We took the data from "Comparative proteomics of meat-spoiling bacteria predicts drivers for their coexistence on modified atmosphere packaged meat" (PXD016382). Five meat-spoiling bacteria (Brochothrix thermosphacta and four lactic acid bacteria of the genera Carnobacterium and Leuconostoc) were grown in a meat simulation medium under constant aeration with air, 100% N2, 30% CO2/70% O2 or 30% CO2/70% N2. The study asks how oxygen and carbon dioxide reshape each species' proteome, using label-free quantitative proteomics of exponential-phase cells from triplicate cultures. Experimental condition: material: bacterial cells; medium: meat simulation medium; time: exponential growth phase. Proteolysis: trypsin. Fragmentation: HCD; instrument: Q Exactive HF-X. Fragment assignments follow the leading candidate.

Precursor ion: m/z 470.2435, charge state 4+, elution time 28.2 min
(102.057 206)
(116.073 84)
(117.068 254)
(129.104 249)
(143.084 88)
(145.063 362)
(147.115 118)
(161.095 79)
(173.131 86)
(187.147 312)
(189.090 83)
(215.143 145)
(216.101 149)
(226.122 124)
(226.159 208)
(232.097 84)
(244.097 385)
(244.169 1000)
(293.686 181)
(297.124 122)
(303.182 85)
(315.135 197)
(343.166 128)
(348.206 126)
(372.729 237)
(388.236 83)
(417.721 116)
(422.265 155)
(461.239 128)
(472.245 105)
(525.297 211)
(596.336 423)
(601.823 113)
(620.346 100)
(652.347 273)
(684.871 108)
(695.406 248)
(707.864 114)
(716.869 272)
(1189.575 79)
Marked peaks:
| m/z | ion |
|---|---|
| 147.115 | y1 +K |
| 244.169 | y2 +P |
| 293.686 | y5²⁺ +DKV |
| 601.823 | y10²⁺ |
| 652.347 | y11²⁺ +T |
| 716.869 | y12²⁺ +E |
| 145.063 | b2 +SG |
| 232.097 | b3 +S |
| 129.104 | y1-H2O |
| 226.159 | y2-H2O |
| 620.346 | y11-CH4SO²⁺ |
| 684.871 | y12-CH4SO²⁺ |
| 707.864 | y12-H2O²⁺ |
| 315.135 | b4-H2O |
| 117.068 | a2 |
| 102.057 | imm E |
Match: SGSTIETTM[Oxidation]RPDDKVPK (99%)
Mods: oxidation on M9
Monoisotopic mass: 1876.9200 Da
Precursor mass error: +13.2 ppm
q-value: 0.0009
Protein's organism: Brochothrix thermosphacta
Residues the ladder does not order: S1-G2, T4-I5, T8-D12, D13-V15